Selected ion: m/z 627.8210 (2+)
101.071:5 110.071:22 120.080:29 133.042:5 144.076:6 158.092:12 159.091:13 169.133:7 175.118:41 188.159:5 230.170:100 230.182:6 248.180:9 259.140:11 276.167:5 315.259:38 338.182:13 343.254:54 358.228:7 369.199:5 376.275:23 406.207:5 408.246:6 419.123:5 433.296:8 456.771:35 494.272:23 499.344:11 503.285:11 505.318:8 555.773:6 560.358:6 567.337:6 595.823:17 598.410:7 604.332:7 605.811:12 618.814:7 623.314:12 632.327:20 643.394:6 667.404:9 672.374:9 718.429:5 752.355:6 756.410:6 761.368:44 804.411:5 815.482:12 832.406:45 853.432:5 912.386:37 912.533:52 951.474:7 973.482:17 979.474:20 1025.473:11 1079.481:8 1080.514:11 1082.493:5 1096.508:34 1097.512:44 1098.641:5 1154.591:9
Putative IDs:
1. (tmt)-IC(cam)EEAFTR (99%)
Calculated monoisotopic mass: 1253.6277 Da; Intensity explained: 54%; Backbone bonds with an ion: 7 of 7; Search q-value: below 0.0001; From protein: 2-oxoglutarate dehydrogenase complex component E1 (OGDH, A0ABI7XWC9); Measured neutral mass: 1253.627 Da; Residues whose order the peaks leave open: none
Marked peaks: imm. F = 120.080, imm. C(cam) = 133.042, y1-NH3 = 158.092, y1 = 175.118, cleaved tag = 230.170, y2-NH3 = 259.140, y2 = 276.167, a1 = 315.259, b1 = 343.254, y3-NH3 = 406.207, int(C(cam)EE) = 419.123, y4 = 494.272, b2 = 503.285, a3 = 604.332, p-H2O²⁺ = 618.814, y5 = 623.314, b3 = 632.327, y6 = 752.355, b4 = 761.368, a5 = 804.411, b5 = 832.406, y7 = 912.386, a6 = 951.474, b6 = 979.474, b7 = 1080.514

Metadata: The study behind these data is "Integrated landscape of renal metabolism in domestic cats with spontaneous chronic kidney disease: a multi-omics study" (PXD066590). In terms of species, the sample is from Felis catus. Sample conditions: material: kidney cortex. The digestion used trypsin. MS instrument: Orbitrap Fusion Lumos.